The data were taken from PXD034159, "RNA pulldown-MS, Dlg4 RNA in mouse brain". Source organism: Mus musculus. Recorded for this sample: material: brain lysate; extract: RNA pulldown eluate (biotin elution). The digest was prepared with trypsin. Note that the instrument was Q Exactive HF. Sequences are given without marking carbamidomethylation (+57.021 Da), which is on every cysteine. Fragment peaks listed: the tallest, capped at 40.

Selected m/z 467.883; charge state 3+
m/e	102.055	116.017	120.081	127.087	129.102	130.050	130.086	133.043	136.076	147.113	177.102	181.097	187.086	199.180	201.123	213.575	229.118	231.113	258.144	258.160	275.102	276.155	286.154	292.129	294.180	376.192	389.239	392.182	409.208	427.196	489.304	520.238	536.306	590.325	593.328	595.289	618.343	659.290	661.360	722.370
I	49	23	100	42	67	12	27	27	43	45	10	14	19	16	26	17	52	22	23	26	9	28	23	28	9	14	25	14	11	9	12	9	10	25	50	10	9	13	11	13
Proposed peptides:
* VEYQCEGFLEK (confidence 0.99)
PTMs: only the fixed ones | Calculated monoisotopic mass: 1400.6282 Da | Explained intensity: 64% | Bonds covered: 9 of 10 | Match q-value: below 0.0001 | Observed mass: 1400.627 Da
Matched peaks: {"120.081": "F immonium", "129.102": "y1-H2O+", "229.118": "b2+", "593.328": "y5+", "102.055": "E immonium", "147.113": "y1+", "136.076": "Y immonium", "292.129": "internal YQ", "276.155": "y2+", "133.043": "C(cam) immonium", "130.086": "y1-NH3+", "201.123": "a2+", "389.239": "y3+", "258.144": "y2-H2O+", "392.182": "b3+", "722.370": "y6+", "536.306": "y4+", "520.238": "b4+"}